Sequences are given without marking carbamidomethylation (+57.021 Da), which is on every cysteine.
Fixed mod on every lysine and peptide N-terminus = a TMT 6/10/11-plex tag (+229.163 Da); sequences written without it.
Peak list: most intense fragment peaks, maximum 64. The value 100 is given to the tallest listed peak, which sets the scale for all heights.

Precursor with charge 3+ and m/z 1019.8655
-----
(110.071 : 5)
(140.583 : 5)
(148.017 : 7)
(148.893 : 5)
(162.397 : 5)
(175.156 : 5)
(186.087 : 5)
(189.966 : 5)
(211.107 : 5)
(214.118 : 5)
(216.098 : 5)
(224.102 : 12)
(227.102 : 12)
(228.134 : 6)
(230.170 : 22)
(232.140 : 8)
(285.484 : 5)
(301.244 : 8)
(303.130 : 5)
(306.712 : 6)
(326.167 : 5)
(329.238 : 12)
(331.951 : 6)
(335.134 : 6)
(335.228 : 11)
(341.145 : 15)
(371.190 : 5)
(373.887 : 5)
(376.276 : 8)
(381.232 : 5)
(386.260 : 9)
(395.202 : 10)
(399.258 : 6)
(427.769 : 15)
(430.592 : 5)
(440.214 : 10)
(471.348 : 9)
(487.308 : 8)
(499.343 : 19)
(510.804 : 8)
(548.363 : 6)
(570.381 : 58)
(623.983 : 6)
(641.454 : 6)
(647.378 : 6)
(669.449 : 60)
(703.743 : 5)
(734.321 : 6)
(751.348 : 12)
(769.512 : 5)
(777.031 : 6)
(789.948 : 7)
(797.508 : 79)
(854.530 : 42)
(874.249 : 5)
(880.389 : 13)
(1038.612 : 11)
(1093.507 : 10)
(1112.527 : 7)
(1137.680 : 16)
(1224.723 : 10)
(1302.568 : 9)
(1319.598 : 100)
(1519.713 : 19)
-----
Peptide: VGLAVQGPSVSSQVTVPENVENQNYGR (firm, 99%)
Modifications: only the fixed ones
Elemental formula: C128[13C]4H214N37[15N]O45
Explained intensity: 76%
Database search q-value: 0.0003
Source protein: Low-density lipoprotein receptor-related protein 2 (Lrp2, A2ARV4)
Protein positions: 4536-4562
Organism: Mus musculus
Order not fixed by the main ion series: P8-S9, S12-V14, T15-V16, P17-E18, N19-V20, N22-N24, G26-R27
Labelled peaks: 1319.598 -> y_11, 797.508 -> b_6, 669.449 -> b_5, 570.381 -> b_4, 854.530 -> b_7, 230.170 -> tag ion, 1519.713 -> y_13, 499.343 -> b_3, 1137.680 -> b_10, 341.145 -> internal PEN, 880.389 -> y_7, 227.102 -> internal PE, 329.238 -> b_1, 751.348 -> y_6, 1038.612 -> b_9, 395.202 -> y_3, 1093.507 -> y_9, 440.214 -> internal VPEN, 1224.723 -> b_11, 386.260 -> b_2, 1302.568 -> y_11-17, 471.348 -> a_3, 301.244 -> a_1, 232.140 -> y_2, 641.454 -> a_5, 734.321 -> y_6-17, 335.134 -> internal NYG, 228.134 -> internal VQ, 214.118 -> internal NV, 303.130 -> internal SSQ, 769.512 -> a_6, 216.098 -> internal SQ, 371.190 -> internal PSVS, 186.087 -> internal QG

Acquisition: Sample source (organism): Mus musculus. Conditions of this sample: strain: C57BL/6J; genotype: wild type. The proteins were cleaved with trypsin. Tandem mass spectra were obtained on Orbitrap Fusion Lumos.